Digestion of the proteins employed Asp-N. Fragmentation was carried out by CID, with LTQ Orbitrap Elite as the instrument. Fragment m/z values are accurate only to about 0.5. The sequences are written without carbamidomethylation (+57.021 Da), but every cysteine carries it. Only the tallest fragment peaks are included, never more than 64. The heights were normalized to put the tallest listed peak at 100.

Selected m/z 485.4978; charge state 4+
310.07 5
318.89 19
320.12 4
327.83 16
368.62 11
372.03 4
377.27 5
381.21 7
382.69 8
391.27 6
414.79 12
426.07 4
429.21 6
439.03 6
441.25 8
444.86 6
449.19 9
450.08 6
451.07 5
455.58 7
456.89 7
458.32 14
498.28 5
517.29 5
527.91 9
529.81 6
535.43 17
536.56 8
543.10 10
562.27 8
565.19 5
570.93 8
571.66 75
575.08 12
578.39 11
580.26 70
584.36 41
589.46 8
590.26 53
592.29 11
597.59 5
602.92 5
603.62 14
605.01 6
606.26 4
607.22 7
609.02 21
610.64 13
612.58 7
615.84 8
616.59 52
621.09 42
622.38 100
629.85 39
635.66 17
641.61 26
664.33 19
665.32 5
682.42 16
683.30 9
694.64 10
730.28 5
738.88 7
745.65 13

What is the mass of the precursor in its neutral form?
The neutral mass is 1937.962 Da, from (m/z − 1.00728) × 4.

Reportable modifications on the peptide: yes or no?
Negative.

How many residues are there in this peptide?
A total of 17 residues.

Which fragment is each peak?
517.29 (b(5)-H2O), 580.26 (y(10)(2+)), 584.36 (b(15)(3+)), 622.38 (b(16)(3+)), 664.33 (b(6)-H2O), 682.42 (b(6)), 683.30 (b(6) isotope), 745.65 (b(13)(2+))

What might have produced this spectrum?
DGYKAFVSNLKEHIFNG (prob. 0.99)

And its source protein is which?
Probable anthranilate synthase component 1 (trp3, O94582), residues 213 to 229.